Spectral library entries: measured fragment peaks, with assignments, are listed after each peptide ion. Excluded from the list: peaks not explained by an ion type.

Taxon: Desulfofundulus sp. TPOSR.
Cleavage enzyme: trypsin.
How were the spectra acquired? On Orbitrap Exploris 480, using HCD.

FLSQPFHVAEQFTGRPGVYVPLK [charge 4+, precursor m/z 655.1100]
101.072;5 <imm(Q)>
110.072;15 <imm(H)>
120.081;100 <imm(F)>
129.103;35 <y1-H2O>
130.087;8 <y1-NH3>
136.076;8 <imm(Y)>
147.113;22 <y1>
157.098;5 <GV internal>
183.150;20 <PL-CO internal>
201.124;3 <LS internal>
211.145;16 <PL internal>
216.099;15 <SQ internal>
217.136;4 <PF-CO internal>
233.166;69 <a2>
237.136;3 <HV internal>
245.131;3 <PF internal>
260.198;3 <y2>
261.161;23 <b2>
357.251;38 <y3>
382.192;7 <PFH internal>
481.260;6 <PFHV internal>
552.297;3 <PFHVA internal>
593.855;3 <y11++>
633.350;17 <y17+++>
667.389;4 <y12++>
681.338;2 <PFHVAE internal>
682.370;4 <y18+++>
714.726;41 <y19+++>
786.425;26 <y21+++>
795.942;8 <y14++>
824.122;10 <y22+++>
831.459;19 <y15++>
872.528;5 <y8>
880.997;16 <y16++>
949.518;17 <y17++>
1023.056;4 <y18++>
1023.566;5 <y18++ isotope>
1071.589;23 <y19++>
P(correct): 0.99

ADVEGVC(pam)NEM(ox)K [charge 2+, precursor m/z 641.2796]
129.103;63 <y1-H2O>
130.087;12 <y1-NH3>
147.114;21 <y1>
187.073;20 <b2>
258.147;15 <a3>
286.142;23 <b3>
711.281;33 <y5>
810.347;11 <y6>
867.372;100 <y7>
978.410;13 <y8-H2O>
996.410;57 <y8>
1095.494;10 <y9>
P(correct): 0.99

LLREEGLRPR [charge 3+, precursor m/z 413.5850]
112.087;9 <imm(R-NH3)>
175.120;27 <y1>
199.182;22 <a2>
272.173;21 <y2>
299.694;63 <y5++>
364.216;33 <y6++>
407.909;49 <precursor-NH3+++>
411.243;12 <y3-NH3>
428.738;9 <y7++>
484.286;9 <b8++>
498.275;55 <y8-NH3++>
512.321;13 <b4>
532.819;8 <b9++>
554.817;100 <y9-NH3++>
641.361;27 <b5>
698.393;10 <b6>
P(correct): 0.99